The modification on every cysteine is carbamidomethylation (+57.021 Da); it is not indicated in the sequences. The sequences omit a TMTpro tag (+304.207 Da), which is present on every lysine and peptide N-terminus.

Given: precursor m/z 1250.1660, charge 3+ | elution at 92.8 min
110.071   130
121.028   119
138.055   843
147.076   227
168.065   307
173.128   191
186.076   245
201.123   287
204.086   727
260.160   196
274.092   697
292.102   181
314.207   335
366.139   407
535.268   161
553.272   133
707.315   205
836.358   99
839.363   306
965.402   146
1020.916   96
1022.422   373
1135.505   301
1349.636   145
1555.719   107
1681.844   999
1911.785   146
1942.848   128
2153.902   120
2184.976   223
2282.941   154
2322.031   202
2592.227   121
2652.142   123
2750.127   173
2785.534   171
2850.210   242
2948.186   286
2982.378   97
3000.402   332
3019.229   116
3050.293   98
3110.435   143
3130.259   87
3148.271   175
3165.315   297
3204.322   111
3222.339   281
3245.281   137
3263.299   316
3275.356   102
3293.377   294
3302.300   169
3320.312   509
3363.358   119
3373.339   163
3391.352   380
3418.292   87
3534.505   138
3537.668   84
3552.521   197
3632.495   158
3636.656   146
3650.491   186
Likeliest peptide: DDGDEEGLLTHS[Phospho]EEELEHSQDT[Phospho]DAEDGALQ
Chance of being right: 55%
Other possibilities: DDGDEEGLLTHS[Phospho]EEELEHS[Phospho]QDTDAEDGALQ [40%]
These differ only in where the modification sits.
Taxon: Rattus norvegicus
Assigned peaks (top candidate): 3320.31 = b27-H3PO4, 3391.35 = b28-H3PO4, 1022.42 = b7, 3263.30 = b26-H3PO4, 1135.51 = b8, 2948.19 = b23-H3PO4, 147.08 = y1, 2184.98 = b17-H3PO4, 707.32 = b4, 2322.03 = b18-H3PO4, 260.16 = y2, 3148.27 = b25-H3PO4, 2750.13 = b21, 535.27 = b2, 2282.94 = b17, 1911.79 = b14, 965.40 = b6, 1349.64 = b10, 110.07 = immonium H, 1942.85 = b15-H3PO4, 2652.14 = b21-H3PO4, 2153.90 = b16, 3019.23 = b24-H3PO4, 1555.72 = b12-H3PO4, 836.36 = b5, 1020.92 = b15^2, 3418.29 = b27

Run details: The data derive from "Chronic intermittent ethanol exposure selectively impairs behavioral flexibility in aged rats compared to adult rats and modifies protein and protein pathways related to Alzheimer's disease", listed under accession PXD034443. This one is from Rattus norvegicus. The sample: material: hippocampus; time: young adult (8 weeks old at start); extract: phosphopeptide enrichment; tmt mix: ethanol gavage and water gavage rats; fraction: 3. The digest was prepared with trypsin. The instrument in this experiment was Q Exactive HF.